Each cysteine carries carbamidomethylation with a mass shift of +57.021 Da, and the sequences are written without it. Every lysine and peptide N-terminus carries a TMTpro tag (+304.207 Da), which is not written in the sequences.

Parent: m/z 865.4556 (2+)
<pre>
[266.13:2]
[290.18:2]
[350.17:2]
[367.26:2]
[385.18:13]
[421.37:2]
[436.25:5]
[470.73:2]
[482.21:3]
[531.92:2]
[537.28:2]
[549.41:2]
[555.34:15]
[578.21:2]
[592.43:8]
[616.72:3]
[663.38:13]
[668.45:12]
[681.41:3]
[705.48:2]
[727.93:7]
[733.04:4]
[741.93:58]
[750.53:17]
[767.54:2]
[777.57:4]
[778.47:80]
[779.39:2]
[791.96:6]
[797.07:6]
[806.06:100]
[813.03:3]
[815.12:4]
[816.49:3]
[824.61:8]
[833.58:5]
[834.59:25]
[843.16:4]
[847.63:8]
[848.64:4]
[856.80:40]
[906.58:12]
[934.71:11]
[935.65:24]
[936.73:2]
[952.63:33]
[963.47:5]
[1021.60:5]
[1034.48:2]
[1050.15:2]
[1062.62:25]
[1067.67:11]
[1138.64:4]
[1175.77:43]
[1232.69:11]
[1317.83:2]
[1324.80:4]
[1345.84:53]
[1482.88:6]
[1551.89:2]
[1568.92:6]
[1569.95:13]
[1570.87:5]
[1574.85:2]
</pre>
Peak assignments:
ion	m/z
y3+ +HQT	385.18
y5+ +GL	555.34
y6+ +I	668.45
y7+ +V	767.54
y8+ +G	824.61
y9+ +Q	952.63
y10+ +D	1067.67
y11+ +A	1138.64
y13+ +GE	1324.80
b3+ +TGE	592.43
b4+ +A	663.38
b5+ +D	778.47
b6+ +Q	906.58
b7+ +G	963.47
b8+ +V	1062.62
b9+ +I	1175.77
b10+ +G	1232.69
b11+ +L	1345.84
b12+ +H	1482.88
b12++	741.93
b13++ +Q	806.06
y3-H2O+	367.26
y5-H2O+	537.28
y7-NH3+ or a5+	750.53
y9-NH3+ or a7+	935.65
p-H2O++	856.80
b5+ isotope	779.39
Putative IDs:
  TGEADQGVIGLHQT (99%)
Formula: C67[13C]7H121N19[15N]2O26 | Precursor mass error: -0.0 ppm | Bond coverage: 12 of 13 | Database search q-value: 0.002 | From protein: Crp/Fnr family transcriptional regulator (DEJ46_12835, A0A5P2ASQ0) | Species: Streptomyces venezuelae | Observed mass: 1728.897 Da | Specificity: one end was not made by the enzyme | Residues the ladder does not order: G2-E3

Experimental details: Organism of origin: Streptomyces venezuelae. The study asks how the response regulator MtrA controls development in Streptomyces venezuelae, whose deletion mutant is bald on R2YE but sporulates on MYM agar. Wild-type and mtrA deletion strains were grown on MYM or R2YE (without glucose) agar and compared by TMT-multiplexed proteomics. Recorded for this sample: strain: NRRL B-65442; material: mycelium from agar colonies; time: 5 days; mixed channels: wild type and mtrA deletion, each on MYM agar and R2YE agar; genome: NZ_CP018074.1. Proteins were digested with trypsin. The instrument in this experiment was Orbitrap Eclipse; ions were fragmented by CID. MS2 resolution: low (0.5 m/z tolerance).